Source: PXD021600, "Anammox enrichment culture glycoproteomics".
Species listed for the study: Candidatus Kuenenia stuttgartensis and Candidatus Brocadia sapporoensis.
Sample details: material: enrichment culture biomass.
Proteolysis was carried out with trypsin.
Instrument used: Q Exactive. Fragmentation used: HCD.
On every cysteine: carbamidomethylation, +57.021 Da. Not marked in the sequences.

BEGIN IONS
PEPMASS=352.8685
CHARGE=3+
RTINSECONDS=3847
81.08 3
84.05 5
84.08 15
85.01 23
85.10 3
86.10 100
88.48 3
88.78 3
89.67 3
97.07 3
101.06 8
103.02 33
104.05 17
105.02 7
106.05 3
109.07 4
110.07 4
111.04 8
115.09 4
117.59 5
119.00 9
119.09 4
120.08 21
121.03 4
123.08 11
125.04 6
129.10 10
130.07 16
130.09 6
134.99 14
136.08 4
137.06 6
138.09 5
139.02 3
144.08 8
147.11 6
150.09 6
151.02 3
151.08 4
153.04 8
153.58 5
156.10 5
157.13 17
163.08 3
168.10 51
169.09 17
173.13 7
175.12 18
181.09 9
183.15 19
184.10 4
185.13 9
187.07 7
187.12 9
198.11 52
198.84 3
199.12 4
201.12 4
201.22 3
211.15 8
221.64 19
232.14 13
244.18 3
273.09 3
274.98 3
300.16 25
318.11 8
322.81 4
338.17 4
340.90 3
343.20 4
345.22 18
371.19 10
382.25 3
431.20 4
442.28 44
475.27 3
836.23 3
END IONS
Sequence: AIDAMIPIGR - confident
Modified residues: none
Precursor error: +3.7 ppm
Bond coverage: 7 of 9
Interpreted peaks: 86.10 -> immonium L/I, 104.05 -> immonium M, 157.13 -> a2, 175.12 -> y1, 185.13 -> b2, 221.64 -> y4++, 232.14 -> y2, 300.16 -> b3, 318.11 -> internal DAM, 343.20 -> a4, 345.22 -> y3, 371.19 -> b4, 431.20 -> internal IDAM, 442.28 -> y4